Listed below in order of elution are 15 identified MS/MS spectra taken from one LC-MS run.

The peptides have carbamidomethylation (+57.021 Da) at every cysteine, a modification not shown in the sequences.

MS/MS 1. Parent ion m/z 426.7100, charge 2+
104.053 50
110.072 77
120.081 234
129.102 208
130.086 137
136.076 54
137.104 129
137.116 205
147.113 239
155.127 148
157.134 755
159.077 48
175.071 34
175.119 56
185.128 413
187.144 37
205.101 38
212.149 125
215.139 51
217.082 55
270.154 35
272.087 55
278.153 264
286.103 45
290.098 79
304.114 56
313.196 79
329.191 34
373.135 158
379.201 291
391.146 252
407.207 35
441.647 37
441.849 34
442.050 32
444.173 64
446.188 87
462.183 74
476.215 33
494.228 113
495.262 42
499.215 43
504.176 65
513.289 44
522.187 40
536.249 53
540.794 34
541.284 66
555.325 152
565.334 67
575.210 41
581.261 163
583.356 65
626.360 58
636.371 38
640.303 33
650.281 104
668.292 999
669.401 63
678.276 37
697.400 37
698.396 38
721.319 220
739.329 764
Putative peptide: LASSDTMK
Reliability: secure
Chemical formula: C34H61N9O14S
Theoretical neutral mass: 851.4059 Da
Protein match: BCL-6 corepressor-like protein 1 (BCORL1, Q5H9F3)
Labelled peaks: {"147.113": "y1 +K", "278.153": "y2 +M", "379.201": "y3 +T", "494.228": "y4 +D", "581.261": "y5 +S", "668.292": "y6 +S", "739.329": "y7 +A", "185.128": "b2 +LA", "129.102": "y1-H2O", "130.086": "y1-NH3", "476.215": "y4-H2O", "650.281": "y6-H2O", "721.319": "y7-H2O", "157.134": "a2", "159.077": "AS internal", "175.071": "SS internal", "217.082": "DT internal", "272.087": "SSD-H2O internal", "286.103": "SDT-H2O internal", "290.098": "SSD internal", "304.114": "SDT internal", "391.146": "SSDT internal", "104.053": "Imm-M"}

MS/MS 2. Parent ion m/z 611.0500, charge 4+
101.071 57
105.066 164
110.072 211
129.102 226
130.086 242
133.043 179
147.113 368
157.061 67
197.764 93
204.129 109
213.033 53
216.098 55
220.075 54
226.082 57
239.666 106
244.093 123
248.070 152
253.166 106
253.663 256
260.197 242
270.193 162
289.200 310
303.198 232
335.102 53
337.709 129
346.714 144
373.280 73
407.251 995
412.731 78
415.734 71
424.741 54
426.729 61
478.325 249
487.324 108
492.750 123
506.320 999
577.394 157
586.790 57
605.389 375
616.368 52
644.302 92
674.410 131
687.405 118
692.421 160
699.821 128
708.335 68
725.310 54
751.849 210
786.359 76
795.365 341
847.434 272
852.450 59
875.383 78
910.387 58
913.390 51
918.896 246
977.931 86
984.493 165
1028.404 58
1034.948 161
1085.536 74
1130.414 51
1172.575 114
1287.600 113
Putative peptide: LRHVVSCSSQDSTHCAENLLK
Reliability: secure
Chemical formula: C99H165N33O35S2
Theoretical neutral mass: 2440.1587 Da
Protein match: DNA repair protein XRCC1 (XRCC1, P18887)
Labelled peaks: {"147.113": "y1 +K", "260.197": "y2 +L", "373.280": "y3 +L", "487.324": "y4 +N", "616.368": "y5 +E", "687.405": "y6 +A", "847.434": "y7 +C", "984.493": "y8 +H", "492.750": "y8^2+", "1085.536": "y9 +T", "1172.575": "y10 +S", "586.790": "y10^2+", "1287.600": "y11 +D", "644.302": "y11^2+", "708.335": "y12^2+ +Q", "751.849": "y13^2+ +S", "795.365": "y14^2+ +S", "875.383": "y15^2+ +C", "918.896": "y16^2+ +S", "270.193": "b2 +LR", "407.251": "b3 +H", "204.129": "b3^2+", "506.320": "b4 +V", "253.663": "b4^2+", "605.389": "b5 +V", "303.198": "b5^2+", "692.421": "b6 +S", "346.714": "b6^2+", "852.450": "b7 +C", "426.729": "b7^2+", "977.931": "b17^2+", "1034.948": "b18^2+ +N", "129.102": "y1-H2O", "130.086": "y1-NH3", "699.821": "y12-NH3^2+", "786.359": "y14-H2O^2+", "910.387": "y16-NH3^2+", "253.166": "b2-NH3", "674.410": "b6-H2O", "337.709": "b6-H2O^2+", "478.325": "a4", "577.394": "a5", "216.098": "SQ internal", "220.075": "SC-CO internal", "244.093": "QD internal", "248.070": "SC internal", "335.102": "SCS internal", "101.071": "Imm-Q", "110.072": "Imm-H", "133.043": "Imm-C(cam)"}

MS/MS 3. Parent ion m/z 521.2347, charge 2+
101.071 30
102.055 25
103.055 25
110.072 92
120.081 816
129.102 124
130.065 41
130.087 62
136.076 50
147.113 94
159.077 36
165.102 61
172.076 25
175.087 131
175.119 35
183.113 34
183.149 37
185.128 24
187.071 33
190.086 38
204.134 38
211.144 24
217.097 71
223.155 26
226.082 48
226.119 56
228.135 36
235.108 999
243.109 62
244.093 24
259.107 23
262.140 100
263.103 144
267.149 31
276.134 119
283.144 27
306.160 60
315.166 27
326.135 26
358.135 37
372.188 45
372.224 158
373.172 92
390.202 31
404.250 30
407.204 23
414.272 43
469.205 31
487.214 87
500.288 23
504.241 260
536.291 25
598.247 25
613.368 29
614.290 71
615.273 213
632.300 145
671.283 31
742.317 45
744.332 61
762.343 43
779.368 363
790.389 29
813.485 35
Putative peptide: DFFQNQDK
Reliability: secure
Chemical formula: C46H64N12O16
Theoretical neutral mass: 1040.4563 Da
Protein match: Cytosolic endo-beta-N-acetylglucosaminidase (ENGASE, Q8NFI3)
Labelled peaks: {"147.113": "y1 +K", "262.140": "y2 +D", "390.202": "y3 +Q", "504.241": "y4 +N", "632.300": "y5 +Q", "779.368": "y6 +F", "263.103": "b2 +DF", "129.102": "y1-H2O", "130.087": "y1-NH3", "372.188": "y3-H2O", "373.172": "y3-NH3", "487.214": "y4-NH3", "614.290": "y5-H2O", "615.273": "y5-NH3", "762.343": "y6-NH3", "235.108": "a2", "243.109": "QN internal", "244.093": "QD internal", "276.134": "FQ internal", "358.135": "NQD internal", "101.071": "Imm-Q", "120.081": "Imm-F"}

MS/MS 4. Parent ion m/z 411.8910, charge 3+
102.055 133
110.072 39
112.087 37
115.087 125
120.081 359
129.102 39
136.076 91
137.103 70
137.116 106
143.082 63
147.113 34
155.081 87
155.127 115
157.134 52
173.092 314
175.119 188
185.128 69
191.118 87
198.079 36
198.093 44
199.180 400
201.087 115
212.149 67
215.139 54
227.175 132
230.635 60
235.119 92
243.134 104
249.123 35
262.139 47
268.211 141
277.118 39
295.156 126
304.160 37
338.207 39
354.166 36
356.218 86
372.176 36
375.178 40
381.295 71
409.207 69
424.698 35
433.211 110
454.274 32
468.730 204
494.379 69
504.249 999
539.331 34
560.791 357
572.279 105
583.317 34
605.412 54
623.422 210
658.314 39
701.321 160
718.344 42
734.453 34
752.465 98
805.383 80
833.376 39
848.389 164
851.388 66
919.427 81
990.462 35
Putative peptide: LLAAFEERER
Reliability: secure
Chemical formula: C54H88N16O17
Theoretical neutral mass: 1232.6513 Da
Protein match: Chromobox protein homolog 8 (CBX8, Q9HC52)
Labelled peaks: {"175.119": "y1 +R", "304.160": "y2 +E", "230.635": "y3^2+ +R", "295.156": "y4^2+ +E", "718.344": "y5 +E", "433.211": "y6^2+ +F", "468.730": "y7^2+ +A", "504.249": "y8^2+ +A", "560.791": "y9^2+ +L", "227.175": "b2 +LL", "572.279": "y4-NH3", "701.321": "y5-NH3", "848.389": "y6-NH3", "424.698": "y6-NH3^2+", "919.427": "y7-NH3", "990.462": "y8-NH3", "199.180": "a2", "115.087": "AA-CO internal", "143.082": "AA internal", "157.134": "LA-CO internal", "185.128": "LA internal", "249.123": "FE-CO internal", "277.118": "FE internal", "102.055": "Imm-E", "112.087": "Imm-R-NH3", "120.081": "Imm-F"}

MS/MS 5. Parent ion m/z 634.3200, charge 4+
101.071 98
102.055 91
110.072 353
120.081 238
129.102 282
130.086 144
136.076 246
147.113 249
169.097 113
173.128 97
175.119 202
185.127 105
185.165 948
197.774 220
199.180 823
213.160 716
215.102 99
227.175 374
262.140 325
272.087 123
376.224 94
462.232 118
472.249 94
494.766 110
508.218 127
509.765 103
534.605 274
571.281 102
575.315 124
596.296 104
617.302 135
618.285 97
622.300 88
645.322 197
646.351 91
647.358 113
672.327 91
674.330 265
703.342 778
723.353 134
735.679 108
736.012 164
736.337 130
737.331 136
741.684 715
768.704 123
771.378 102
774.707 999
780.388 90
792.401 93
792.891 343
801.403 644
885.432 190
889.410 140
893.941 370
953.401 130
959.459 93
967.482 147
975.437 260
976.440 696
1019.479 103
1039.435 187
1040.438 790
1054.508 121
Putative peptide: VLVDSSFGQPTTQGEARREEATR
Reliability: probable
Chemical formula: C105H172N34O39
Theoretical neutral mass: 2533.2521 Da
Protein match: Cleavage and polyadenylation specificity factor subunit 1 (CPSF1, Q10570)
Labelled peaks: {"175.119": "y1 +R", "494.766": "y8^2+", "801.403": "y14^2+", "534.605": "y14^3+", "893.941": "y16^2+ +GQ", "596.296": "y16^3+", "967.482": "y17^2+ +F", "645.322": "y17^3+", "674.330": "y18^3+ +S", "1054.508": "y19^2+ +S", "703.342": "y19^3+", "741.684": "y20^3+ +D", "774.707": "y21^3+ +V", "213.160": "b2 +VL", "792.401": "y14-H2O^2+", "792.891": "y14-NH3^2+", "885.432": "y16-NH3^2+", "185.165": "a2", "215.102": "VD internal", "101.071": "Imm-Q", "102.055": "Imm-E", "120.081": "Imm-F"}

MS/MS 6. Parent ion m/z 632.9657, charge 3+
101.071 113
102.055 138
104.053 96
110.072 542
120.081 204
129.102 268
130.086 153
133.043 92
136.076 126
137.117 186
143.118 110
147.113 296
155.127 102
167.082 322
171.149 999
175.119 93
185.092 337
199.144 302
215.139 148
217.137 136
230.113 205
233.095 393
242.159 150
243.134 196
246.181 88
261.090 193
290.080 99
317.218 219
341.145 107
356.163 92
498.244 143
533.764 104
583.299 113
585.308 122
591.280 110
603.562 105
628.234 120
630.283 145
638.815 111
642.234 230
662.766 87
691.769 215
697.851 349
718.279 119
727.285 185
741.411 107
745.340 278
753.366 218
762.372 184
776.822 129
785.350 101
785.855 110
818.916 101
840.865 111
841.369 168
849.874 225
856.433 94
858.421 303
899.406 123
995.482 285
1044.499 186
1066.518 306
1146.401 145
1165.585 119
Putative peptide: VVECIDHGMDGMHVAVK
Reliability: secure
Chemical formula: C79H129N23O25S3
Theoretical neutral mass: 1895.8692 Da
Protein match: Dual specificity protein kinase CLK4 (CLK4, Q9HAZ1)
Labelled peaks: {"147.113": "y1 +K", "246.181": "y2 +V", "317.218": "y3 +A", "741.411": "y7", "856.433": "y8 +D", "1044.499": "y10 +GM", "591.280": "y11^2+ +H", "785.350": "y14^2+ +CID", "849.874": "y15^2+ +E", "899.406": "y16^2+ +V", "199.144": "b2 +VV", "129.102": "y1-H2O", "130.086": "y1-NH3", "840.865": "y15-H2O^2+", "171.149": "a2", "102.055": "Imm-E", "104.053": "Imm-M", "110.072": "Imm-H", "133.043": "Imm-C(cam)", "785.855": "y14^2+ isotope", "841.369": "y15-H2O^2+ isotope"}

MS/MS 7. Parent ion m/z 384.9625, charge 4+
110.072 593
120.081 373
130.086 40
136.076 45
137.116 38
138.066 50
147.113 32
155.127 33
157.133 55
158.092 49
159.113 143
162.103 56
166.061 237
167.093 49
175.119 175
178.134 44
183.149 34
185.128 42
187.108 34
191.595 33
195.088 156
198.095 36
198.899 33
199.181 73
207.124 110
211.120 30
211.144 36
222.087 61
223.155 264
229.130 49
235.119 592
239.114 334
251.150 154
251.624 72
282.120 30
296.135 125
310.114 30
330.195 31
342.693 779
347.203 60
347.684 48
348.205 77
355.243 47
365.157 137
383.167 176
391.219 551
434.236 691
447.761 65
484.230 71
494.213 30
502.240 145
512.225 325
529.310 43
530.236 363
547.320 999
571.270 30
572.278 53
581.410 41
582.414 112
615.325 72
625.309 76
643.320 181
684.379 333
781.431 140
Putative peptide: THGSFILPHISTAR
Reliability: secure
Chemical formula: C69H109N21O19
Theoretical neutral mass: 1535.8209 Da
Protein match: Cytosolic iron-sulfur assembly component 3 (CIAO3, Q9H6Q4)
Labelled peaks: {"175.119": "y1 +R", "347.203": "y3 +TA", "434.236": "y4 +S", "547.320": "y5 +I", "684.379": "y6 +H", "342.693": "y6^2+", "781.431": "y7 +P", "391.219": "y7^2+", "447.761": "y8^2+ +L", "239.114": "b2 +TH", "296.135": "b3 +G", "383.167": "b4 +S", "530.236": "b5 +F", "643.320": "b6 +I", "158.092": "y1-NH3", "229.130": "y2-NH3", "529.310": "y5-H2O", "365.157": "b4-H2O", "512.225": "b5-H2O", "625.309": "b6-H2O", "211.120": "a2", "502.240": "a5", "615.325": "a6", "167.093": "HG-CO internal", "183.149": "LP-CO internal", "195.088": "HG internal", "207.124": "PH-CO internal", "211.144": "LP internal", "223.155": "HI-CO internal", "235.119": "PH internal", "251.150": "HI internal", "282.120": "HGS internal", "348.205": "LPH internal", "110.072": "Imm-H", "120.081": "Imm-F"}

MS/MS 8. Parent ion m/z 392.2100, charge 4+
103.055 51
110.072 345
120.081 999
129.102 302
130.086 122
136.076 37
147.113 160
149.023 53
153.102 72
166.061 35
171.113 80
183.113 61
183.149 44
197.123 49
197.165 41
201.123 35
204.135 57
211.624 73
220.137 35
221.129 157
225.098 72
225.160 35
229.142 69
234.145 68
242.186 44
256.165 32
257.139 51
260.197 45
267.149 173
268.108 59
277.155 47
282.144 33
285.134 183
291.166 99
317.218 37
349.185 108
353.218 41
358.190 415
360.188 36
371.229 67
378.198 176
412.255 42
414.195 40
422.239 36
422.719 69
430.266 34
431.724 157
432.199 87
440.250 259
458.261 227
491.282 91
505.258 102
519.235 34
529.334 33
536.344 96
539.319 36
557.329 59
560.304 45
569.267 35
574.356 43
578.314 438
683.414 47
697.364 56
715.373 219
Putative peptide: KLESVFFHSLSGSK
Reliability: probable
Chemical formula: C72H112N18O21
Theoretical neutral mass: 1564.8249 Da
Protein match: Serum response factor-binding protein 1 (SRFBP1, Q8NEF9)
Labelled peaks: {"147.113": "y1 +K", "234.145": "y2 +S", "291.166": "y3 +G", "378.198": "y4 +S", "491.282": "y5 +L", "578.314": "y6 +S", "715.373": "y7 +H", "358.190": "y7^2+", "431.724": "y8^2+ +F", "505.258": "y9^2+ +F", "242.186": "b2 +KL", "371.229": "b3 +E", "458.261": "b4 +S", "557.329": "b5 +V", "129.102": "y1-H2O", "130.086": "y1-NH3", "360.188": "y4-H2O", "560.304": "y6-H2O", "697.364": "y7-H2O", "349.185": "y7-H2O^2+", "422.719": "y8-H2O^2+", "225.160": "b2-NH3", "353.218": "b3-H2O", "440.250": "b4-H2O", "539.319": "b5-H2O", "430.266": "a4", "529.334": "a5", "183.113": "SL-H2O internal", "201.123": "SL internal", "225.098": "HS internal", "257.139": "FH-CO internal", "285.134": "FH internal", "432.199": "FFH internal", "519.235": "FFHS internal", "110.072": "Imm-H", "120.081": "Imm-F"}

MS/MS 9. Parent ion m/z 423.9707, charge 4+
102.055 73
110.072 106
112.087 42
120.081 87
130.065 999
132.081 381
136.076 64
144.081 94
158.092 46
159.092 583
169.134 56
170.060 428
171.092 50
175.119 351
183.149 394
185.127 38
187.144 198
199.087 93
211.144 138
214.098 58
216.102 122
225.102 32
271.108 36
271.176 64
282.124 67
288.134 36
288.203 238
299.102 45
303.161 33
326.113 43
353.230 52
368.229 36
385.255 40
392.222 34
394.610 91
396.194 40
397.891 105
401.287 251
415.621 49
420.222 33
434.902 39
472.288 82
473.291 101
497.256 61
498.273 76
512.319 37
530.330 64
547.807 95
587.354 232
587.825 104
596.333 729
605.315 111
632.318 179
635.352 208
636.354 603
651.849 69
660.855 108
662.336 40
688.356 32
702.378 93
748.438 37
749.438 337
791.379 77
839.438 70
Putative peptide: WWEPVRHDGELLR
Reliability: secure
Chemical formula: C78H113N23O20
Theoretical neutral mass: 1691.8532 Da
Protein match: Chromodomain-helicase-DNA-binding protein 8 (CHD8, Q9HCK8)
Labelled peaks: {"175.119": "y1 +R", "288.203": "y2 +L", "401.287": "y3 +L", "530.330": "y4 +E", "587.354": "y5 +G", "702.378": "y6 +D", "839.438": "y7 +H", "420.222": "y7^2+", "498.273": "y8^2+ +R", "547.807": "y9^2+ +V", "596.333": "y10^2+ +P", "397.891": "y10^3+", "660.855": "y11^2+ +E", "158.092": "y1-NH3", "271.176": "y2-NH3", "512.319": "y4-H2O", "587.825": "y10-NH3^2+", "651.849": "y11-H2O^2+", "353.230": "PVR internal", "605.315": "PVRHD internal", "662.336": "PVRHDG internal", "102.055": "Imm-E", "110.072": "Imm-H", "112.087": "Imm-R-NH3", "159.092": "Imm-W"}

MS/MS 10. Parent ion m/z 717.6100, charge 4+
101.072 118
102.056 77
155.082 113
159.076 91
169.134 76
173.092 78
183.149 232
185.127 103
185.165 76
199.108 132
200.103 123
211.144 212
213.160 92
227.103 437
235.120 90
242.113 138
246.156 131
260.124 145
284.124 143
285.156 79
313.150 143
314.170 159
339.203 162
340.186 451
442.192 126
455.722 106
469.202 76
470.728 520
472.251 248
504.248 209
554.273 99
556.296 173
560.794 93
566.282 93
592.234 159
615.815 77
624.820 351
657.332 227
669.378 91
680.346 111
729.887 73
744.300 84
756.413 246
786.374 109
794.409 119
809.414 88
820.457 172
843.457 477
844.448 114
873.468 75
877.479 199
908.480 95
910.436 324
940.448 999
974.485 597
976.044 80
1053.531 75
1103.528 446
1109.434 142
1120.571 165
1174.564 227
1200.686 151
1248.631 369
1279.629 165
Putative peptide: ERGHTVTEPIQPLEPELPGEGQPEAR via the M+1 peak
Reliability: probable
Chemical formula: C123H196N36O43
Theoretical neutral mass: 2865.4257 Da
Protein match: DNA-directed RNA polymerase I subunit RPA34 (POLR1G, O15446)
Labelled peaks: {"246.156": "y2 +AR", "472.251": "y4 +PE", "657.332": "y6 +GQ", "786.374": "y7 +E", "940.448": "y9 +PG", "470.728": "y9^2+", "1053.531": "y10 +L", "1279.629": "y12 +PE", "680.346": "b6", "910.436": "b8 +TE", "455.722": "b8^2+", "504.248": "b9^2+ +P", "1120.571": "b10 +I", "560.794": "b10^2+", "1248.631": "b11 +Q", "624.820": "b11^2+", "729.887": "b13^2+ +PL", "794.409": "b14^2+ +E", "615.815": "b11-H2O^2+", "102.056": "a1", "155.082": "PG internal", "183.149": "PI-CO internal", "199.108": "EP-CO internal", "211.144": "PI internal", "227.103": "EP internal", "284.124": "PGE internal", "339.203": "PIQ internal", "340.186": "EPI internal", "469.202": "PGEGQ internal", "566.282": "PLEPE internal", "101.072": "Imm-Q"}

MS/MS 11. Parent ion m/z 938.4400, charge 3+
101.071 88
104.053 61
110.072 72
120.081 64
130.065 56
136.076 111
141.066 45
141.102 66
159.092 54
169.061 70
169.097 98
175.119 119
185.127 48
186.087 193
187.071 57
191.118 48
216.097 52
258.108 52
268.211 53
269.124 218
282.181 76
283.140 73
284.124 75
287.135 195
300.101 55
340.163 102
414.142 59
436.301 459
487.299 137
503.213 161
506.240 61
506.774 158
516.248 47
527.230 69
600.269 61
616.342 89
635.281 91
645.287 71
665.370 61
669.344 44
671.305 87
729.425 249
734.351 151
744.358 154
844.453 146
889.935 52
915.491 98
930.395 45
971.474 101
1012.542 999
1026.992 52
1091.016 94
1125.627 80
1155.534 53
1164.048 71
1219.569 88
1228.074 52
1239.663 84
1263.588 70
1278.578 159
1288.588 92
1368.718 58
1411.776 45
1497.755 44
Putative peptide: ANTAQEQQYGSHEENLPADLEALQR via the M+1 peak
Reliability: probable
Chemical formula: C117H182N36O45
Theoretical neutral mass: 2811.3060 Da
Protein match: Gap junction gamma-1 protein (GJC1, P36383)
Labelled peaks: {"175.119": "y1 +R", "487.299": "y4 +ALQ", "616.342": "y5 +E", "729.425": "y6 +L", "844.453": "y7 +D", "915.491": "y8 +A", "1012.542": "y9 +P", "506.774": "y9^2+", "1125.627": "y10 +L", "1239.663": "y11 +N", "1368.718": "y12 +E", "1497.755": "y13 +E", "889.935": "y16^2+ +GSH", "971.474": "y17^2+ +Y", "1164.048": "y20^2+ +EQQ", "1228.074": "y21^2+ +Q", "1263.588": "y22^2+ +A", "186.087": "b2 +AN", "287.135": "b3 +T", "1026.992": "y18-NH3^2+", "1091.016": "y19-NH3^2+", "1155.534": "y20-NH3^2+", "1219.569": "y21-NH3^2+", "169.061": "b2-NH3", "269.124": "b3-H2O", "340.163": "b4-H2O", "141.102": "PA-CO internal", "169.097": "PA internal", "185.127": "AL internal", "187.071": "AD internal", "216.097": "NT internal", "258.108": "QE internal", "282.181": "LPA internal", "284.124": "PAD internal", "101.071": "Imm-Q", "110.072": "Imm-H", "136.076": "Imm-Y"}

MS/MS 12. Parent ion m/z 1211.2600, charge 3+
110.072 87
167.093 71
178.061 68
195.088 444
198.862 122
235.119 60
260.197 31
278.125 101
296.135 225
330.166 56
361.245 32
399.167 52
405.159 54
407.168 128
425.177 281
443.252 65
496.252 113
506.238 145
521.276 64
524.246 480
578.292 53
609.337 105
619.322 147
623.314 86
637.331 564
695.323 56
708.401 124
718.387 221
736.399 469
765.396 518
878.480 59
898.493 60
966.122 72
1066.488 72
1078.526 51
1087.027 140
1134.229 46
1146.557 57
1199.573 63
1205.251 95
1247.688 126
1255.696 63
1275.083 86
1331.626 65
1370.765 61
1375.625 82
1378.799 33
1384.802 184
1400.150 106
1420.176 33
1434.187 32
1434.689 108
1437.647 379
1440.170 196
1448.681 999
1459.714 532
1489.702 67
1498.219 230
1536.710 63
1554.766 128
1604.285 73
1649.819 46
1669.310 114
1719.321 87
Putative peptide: GHTEVIVPHLTESYNSHRDPPEEEIPFCTLK
Reliability: secure
Chemical formula: C160H243N43O52S
Theoretical neutral mass: 3630.7413 Da
Protein match: Ubiquitin-like modifier-activating enzyme 6 (UBA6, A0AVT1)
Labelled peaks: {"260.197": "y2 +LK", "361.245": "y3 +T", "521.276": "y4 +C", "765.396": "y6 +PF", "878.480": "y7 +I", "1459.714": "y12", "1275.083": "y21^2+", "1331.626": "y22^2+ +L", "1400.150": "y23^2+ +H", "1448.681": "y24^2+ +P", "1498.219": "y25^2+ +V", "1554.766": "y26^2+ +I", "1604.285": "y27^2+ +V", "1146.557": "y29^3+ +TE", "195.088": "b2 +GH", "296.135": "b3 +T", "425.177": "b4 +E", "524.246": "b5 +V", "637.331": "b6 +I", "736.399": "b7 +V", "1087.027": "b19^2+", "1434.187": "b25^2+", "1440.170": "y24-NH3^2+", "1489.702": "y25-NH3^2+", "278.125": "b3-H2O", "407.168": "b4-H2O", "506.238": "b5-H2O", "619.322": "b6-H2O", "718.387": "b7-H2O", "167.093": "a2", "496.252": "a5", "609.337": "a6", "708.401": "a7", "1205.251": "precursor-H2O^3+", "235.119": "PH internal", "330.166": "TEV internal", "405.159": "PFC internal", "443.252": "TEVI internal", "578.292": "PHLTE internal", "695.323": "PPEEEI internal", "110.072": "Imm-H"}

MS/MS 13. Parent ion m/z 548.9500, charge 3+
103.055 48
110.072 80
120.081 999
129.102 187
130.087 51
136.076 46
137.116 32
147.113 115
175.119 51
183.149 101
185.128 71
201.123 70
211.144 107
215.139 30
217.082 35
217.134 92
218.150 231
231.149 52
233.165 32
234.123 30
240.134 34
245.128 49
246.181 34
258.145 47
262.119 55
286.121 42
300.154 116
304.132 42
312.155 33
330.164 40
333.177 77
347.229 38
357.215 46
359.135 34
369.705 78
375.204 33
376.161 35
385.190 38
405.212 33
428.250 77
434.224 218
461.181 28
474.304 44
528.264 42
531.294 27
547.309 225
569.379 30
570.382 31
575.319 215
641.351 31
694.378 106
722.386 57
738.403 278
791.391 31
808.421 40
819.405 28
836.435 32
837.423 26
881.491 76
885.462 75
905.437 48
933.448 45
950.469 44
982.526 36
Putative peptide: KEVAFFNNFLTDAK via the M+1 peak
Reliability: probable
Chemical formula: C77H114N18O22
Theoretical neutral mass: 1642.8355 Da
Protein match: Serrate RNA effector molecule homolog (SRRT, Q9BXP5)
Labelled peaks: {"147.113": "y1 +K", "218.150": "y2 +A", "333.177": "y3 +D", "434.224": "y4 +T", "547.309": "y5 +L", "694.378": "y6 +F", "808.421": "y7 +N", "258.145": "b2 +KE", "357.215": "b3 +V", "428.250": "b4 +A", "575.319": "b5 +F", "722.386": "b6 +F", "836.435": "b7 +N", "950.469": "b8 +N", "129.102": "y1-H2O", "130.087": "y1-NH3", "201.123": "y2-NH3", "791.391": "y7-NH3", "905.437": "y8-NH3", "240.134": "b2-H2O", "819.405": "b7-NH3", "933.448": "b8-NH3", "215.139": "LT internal", "217.082": "TD internal", "234.123": "FN-CO internal", "262.119": "FN internal", "300.154": "EVA internal", "312.155": "LTD-H2O internal", "330.164": "LTD internal", "375.204": "NFL internal", "376.161": "FNN internal", "120.081": "Imm-F"}

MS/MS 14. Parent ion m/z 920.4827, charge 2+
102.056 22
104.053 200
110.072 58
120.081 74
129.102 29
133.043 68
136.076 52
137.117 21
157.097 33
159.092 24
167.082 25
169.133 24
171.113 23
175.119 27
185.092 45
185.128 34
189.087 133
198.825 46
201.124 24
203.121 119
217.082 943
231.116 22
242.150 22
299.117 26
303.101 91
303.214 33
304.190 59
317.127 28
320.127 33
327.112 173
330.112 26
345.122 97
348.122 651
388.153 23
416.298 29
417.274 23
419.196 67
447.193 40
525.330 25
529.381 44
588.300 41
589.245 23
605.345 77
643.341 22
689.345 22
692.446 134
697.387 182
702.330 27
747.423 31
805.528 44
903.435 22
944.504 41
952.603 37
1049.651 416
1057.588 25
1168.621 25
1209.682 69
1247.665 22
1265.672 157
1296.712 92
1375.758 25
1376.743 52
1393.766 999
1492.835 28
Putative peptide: SEMVPSCPFIYIIRK
Reliability: secure
Chemical formula: C84H134N20O22S2
Theoretical neutral mass: 1838.9423 Da
Protein match: Nuclear pore complex protein Nup85 (NUP85, Q9BW27)
Labelled peaks: {"303.214": "y2 +RK", "416.298": "y3 +I", "529.381": "y4 +I", "692.446": "y5 +Y", "805.528": "y6 +I", "952.603": "y7 +F", "1049.651": "y8 +P", "525.330": "y8^2+", "1209.682": "y9 +C", "605.345": "y9^2+", "1296.712": "y10 +S", "1393.766": "y11 +P", "697.387": "y11^2+", "1492.835": "y12 +V", "217.082": "b2 +SE", "348.122": "b3 +M", "447.193": "b4 +V", "129.102": "y1-H2O", "1375.758": "y11-H2O", "1376.743": "y11-NH3", "330.112": "b3-H2O", "189.087": "a2", "320.127": "a3", "419.196": "a4", "157.097": "PS-CO internal", "167.082": "PS-H2O internal", "185.092": "PS internal", "203.121": "MV-CO internal", "231.116": "MV internal", "327.112": "PSC-H2O internal", "345.122": "PSC internal", "589.245": "PSCPF internal", "702.330": "PSCPFI internal", "102.056": "Imm-E", "104.053": "Imm-M", "120.081": "Imm-F", "133.043": "Imm-C(cam)", "136.076": "Imm-Y"}

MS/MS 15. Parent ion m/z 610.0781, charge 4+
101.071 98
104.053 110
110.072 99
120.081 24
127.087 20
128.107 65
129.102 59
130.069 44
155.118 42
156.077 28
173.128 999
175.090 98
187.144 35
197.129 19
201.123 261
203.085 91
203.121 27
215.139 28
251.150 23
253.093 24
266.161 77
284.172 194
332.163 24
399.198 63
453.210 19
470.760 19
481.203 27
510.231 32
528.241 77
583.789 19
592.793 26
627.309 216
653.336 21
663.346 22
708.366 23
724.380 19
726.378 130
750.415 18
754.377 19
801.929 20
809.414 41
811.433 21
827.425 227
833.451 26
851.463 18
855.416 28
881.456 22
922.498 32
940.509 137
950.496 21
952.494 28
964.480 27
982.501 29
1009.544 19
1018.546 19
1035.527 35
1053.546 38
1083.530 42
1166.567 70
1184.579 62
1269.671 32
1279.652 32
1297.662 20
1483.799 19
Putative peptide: TVMAMGILHTIDTILTVVEDHK
Reliability: secure
Chemical formula: C107H181N27O33S2
Theoretical neutral mass: 2436.2757 Da
Protein match: Importin-8 (IPO8, O15397)
Labelled peaks: {"284.172": "y2 +HK", "399.198": "y3 +D", "528.241": "y4 +E", "627.309": "y5 +V", "726.378": "y6 +V", "827.425": "y7 +T", "940.509": "y8 +L", "470.760": "y8^2+", "1269.671": "y11 +DTI", "1483.799": "y13 +TI", "201.123": "b2 +TV", "332.163": "b3 +M", "129.102": "y1-H2O", "266.161": "y2-H2O", "510.231": "y4-H2O", "708.366": "y6-H2O", "809.414": "y7-H2O", "922.498": "y8-H2O", "801.929": "y14-H2O^2+", "173.128": "a2", "175.090": "MA-CO internal", "187.144": "TI-CO internal", "197.129": "TI-H2O internal", "203.085": "MA internal", "215.139": "TI internal", "251.150": "LH internal", "253.093": "DH internal", "481.203": "VEDH internal", "104.053": "Imm-M", "110.072": "Imm-H"}

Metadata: Sample organism: Homo sapiens. The sample: strain: HEK293; material: cells; extract: total proteome; method: SILAC labelling; fraction: 10. Protein digestion was performed with trypsin. Method used for fragmentation: HCD.